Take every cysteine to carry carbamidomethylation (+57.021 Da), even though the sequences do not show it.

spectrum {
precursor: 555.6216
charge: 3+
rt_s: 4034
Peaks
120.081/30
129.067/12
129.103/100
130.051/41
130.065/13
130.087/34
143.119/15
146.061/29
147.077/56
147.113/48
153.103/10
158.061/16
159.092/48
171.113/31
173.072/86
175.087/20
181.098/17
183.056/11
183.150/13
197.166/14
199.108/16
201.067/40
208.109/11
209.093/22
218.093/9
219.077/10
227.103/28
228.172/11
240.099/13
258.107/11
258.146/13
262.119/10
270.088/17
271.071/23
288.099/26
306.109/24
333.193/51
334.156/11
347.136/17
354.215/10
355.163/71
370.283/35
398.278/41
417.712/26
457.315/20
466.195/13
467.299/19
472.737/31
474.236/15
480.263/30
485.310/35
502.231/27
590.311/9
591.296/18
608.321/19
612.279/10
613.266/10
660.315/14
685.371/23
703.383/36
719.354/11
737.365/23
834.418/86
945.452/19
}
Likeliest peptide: KVGISW[Dioxidation]QPEQFWK
Match confidence: good, 90%
Mods: dioxidation on W6 | Molecular formula: C79H113N19O21 | Mass error: +4.3 ppm | Bonds covered: 10 of 12 | Observed mass: 1663.843 Da
Peak identities: 120.081 [imm. F] | 129.103 [y1-H2O] | 130.087 [y1-NH3] | 147.113 [y1] | 159.092 [imm. W] | 228.172 [b2] | 258.146 [internal GIS] | 333.193 [y2] | 355.163 [internal QPE] | 370.283 [a4] | 398.278 [b4] | 417.712 [y6++] | 457.315 [a5] | 467.299 [b5-H2O] | 472.737 [y7-H2O++] | 480.263 [y3] | 485.310 [b5] | 502.231 [internal PEQF] | 590.311 [y4-H2O] | 591.296 [y4-NH3] | 608.321 [y4] | 685.371 [b6-H2O] | 703.383 [b6] | 737.365 [y5] | 834.418 [y6] | 945.452 [y7-NH3]

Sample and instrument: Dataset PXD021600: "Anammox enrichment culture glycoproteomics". The study's record names Candidatus Kuenenia stuttgartensis and Candidatus Brocadia sapporoensis. Digestion was done with trypsin. Precursors were fragmented using HCD; instrument: Q Exactive.